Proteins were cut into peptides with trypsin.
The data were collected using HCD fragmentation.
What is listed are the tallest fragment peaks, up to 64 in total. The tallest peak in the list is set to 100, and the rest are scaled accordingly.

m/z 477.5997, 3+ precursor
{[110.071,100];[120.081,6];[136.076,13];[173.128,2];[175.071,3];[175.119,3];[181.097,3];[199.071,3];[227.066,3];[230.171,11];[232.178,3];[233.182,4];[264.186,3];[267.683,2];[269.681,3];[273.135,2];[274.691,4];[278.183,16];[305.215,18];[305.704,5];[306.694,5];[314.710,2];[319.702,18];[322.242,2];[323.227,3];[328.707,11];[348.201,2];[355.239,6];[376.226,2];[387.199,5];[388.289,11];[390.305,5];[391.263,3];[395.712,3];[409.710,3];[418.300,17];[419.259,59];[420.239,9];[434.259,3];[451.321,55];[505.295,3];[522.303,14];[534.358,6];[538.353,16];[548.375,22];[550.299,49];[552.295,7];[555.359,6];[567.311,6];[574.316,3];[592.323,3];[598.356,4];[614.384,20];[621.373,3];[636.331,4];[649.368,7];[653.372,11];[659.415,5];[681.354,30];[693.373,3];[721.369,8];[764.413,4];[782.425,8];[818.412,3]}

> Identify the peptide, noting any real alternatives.
[+304.2071]-NMVEDSK[+304.2071]
P(correct): 98%
Could also be: none in contention

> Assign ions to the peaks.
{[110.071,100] none;[120.081,6] none;[136.076,13] none;[173.128,2] none;[175.071,3] none;[175.119,3] none;[181.097,3] none;[199.071,3] none;[227.066,3] none;[230.171,11] none;[232.178,3] none;[233.182,4] none;[264.186,3] none;[267.683,2] none;[269.681,3] y2++;[273.135,2] none;[274.691,4] none;[278.183,16] none;[305.215,18] tag ion;[305.704,5] none;[306.694,5] none;[314.710,2] none;[319.702,18] none;[322.242,2] none;[323.227,3] none;[328.707,11] none;[348.201,2] none;[355.239,6] none;[376.226,2] none;[387.199,5] none;[388.289,11] none;[390.305,5] none;[391.263,3] a1;[395.712,3] none;[409.710,3] none;[418.300,17] none;[419.259,59] b1;[420.239,9] none;[434.259,3] none;[451.321,55] y1;[505.295,3] none;[522.303,14] a2;[534.358,6] none;[538.353,16] y2;[548.375,22] none;[550.299,49] b2;[552.295,7] none;[555.359,6] none;[567.311,6] none;[574.316,3] none;[592.323,3] none;[598.356,4] none;[614.384,20] none;[621.373,3] a3;[636.331,4] none;[649.368,7] b3;[653.372,11] none;[659.415,5] none;[681.354,30] none;[693.373,3] none;[721.369,8] none;[764.413,4] y4-H2O;[782.425,8] y4;[818.412,3] none}

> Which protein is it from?
Structural maintenance of chromosomes protein 2 (SMC2, O95347), residues 337 to 343.

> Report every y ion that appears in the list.
y1, y2 and y4.